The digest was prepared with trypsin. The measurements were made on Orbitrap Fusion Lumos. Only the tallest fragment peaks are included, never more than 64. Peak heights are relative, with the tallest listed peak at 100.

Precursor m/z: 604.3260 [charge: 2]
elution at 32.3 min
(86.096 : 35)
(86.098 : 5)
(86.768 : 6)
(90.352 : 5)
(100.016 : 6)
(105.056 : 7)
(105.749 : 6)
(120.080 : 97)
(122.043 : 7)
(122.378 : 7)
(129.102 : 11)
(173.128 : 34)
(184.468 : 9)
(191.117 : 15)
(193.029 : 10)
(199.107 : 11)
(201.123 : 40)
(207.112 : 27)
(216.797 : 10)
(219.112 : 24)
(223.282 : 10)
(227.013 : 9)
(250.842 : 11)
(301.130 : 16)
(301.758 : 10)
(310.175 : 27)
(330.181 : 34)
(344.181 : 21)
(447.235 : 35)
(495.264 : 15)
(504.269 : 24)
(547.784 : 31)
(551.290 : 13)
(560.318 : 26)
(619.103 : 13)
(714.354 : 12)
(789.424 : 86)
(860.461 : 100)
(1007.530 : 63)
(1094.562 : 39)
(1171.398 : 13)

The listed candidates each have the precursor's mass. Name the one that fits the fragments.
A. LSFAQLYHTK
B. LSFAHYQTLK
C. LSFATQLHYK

C: LSFATQLHYK.

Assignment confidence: 0.99
Explained peaks: immonium L/I = 86.10, immonium F = 120.08, y1-H2O = 129.10, a2 = 173.13, FA-CO internal = 191.12, b2 = 201.12, FA internal = 219.11, HY internal = 301.13, y2 = 310.18, b3-H2O = 330.18, y3 = 447.24, y8-H2O(2+) = 495.26, y8(2+) = 504.27, y9(2+) = 547.78, y4 = 560.32, y6 = 789.42, y7 = 860.46, y8 = 1007.53, y9 = 1094.56